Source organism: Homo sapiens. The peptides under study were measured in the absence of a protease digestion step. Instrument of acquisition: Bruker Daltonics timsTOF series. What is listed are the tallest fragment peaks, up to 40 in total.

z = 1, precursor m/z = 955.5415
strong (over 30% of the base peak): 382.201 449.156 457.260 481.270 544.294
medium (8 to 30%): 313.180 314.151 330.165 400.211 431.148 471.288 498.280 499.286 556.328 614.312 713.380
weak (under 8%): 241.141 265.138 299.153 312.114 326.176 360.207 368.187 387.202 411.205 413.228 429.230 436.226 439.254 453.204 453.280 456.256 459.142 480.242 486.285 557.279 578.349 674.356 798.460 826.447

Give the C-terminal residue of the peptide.
Residue: leucine or isoleucine (L/I).

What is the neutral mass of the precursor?
Taking the proton mass 1.00728 off the m/z and then multiplying by 1 gives 954.534 Da.

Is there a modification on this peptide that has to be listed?
No, none to report.

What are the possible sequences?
{"VVNSVPLDL": "confident"}

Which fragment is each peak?
| m/z | ion |
|---|---|
| 313.18 | b3 |
| 360.21 | y3 |
| 382.20 | b4-H2O |
| 400.21 | b4 |
| 439.25 | y4-H2O |
| 457.26 | y4 |
| 471.29 | a5 |
| 481.27 | b5-H2O |
| 499.29 | b5 |
| 556.33 | y5 |

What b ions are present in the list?
b3, b4 and b5.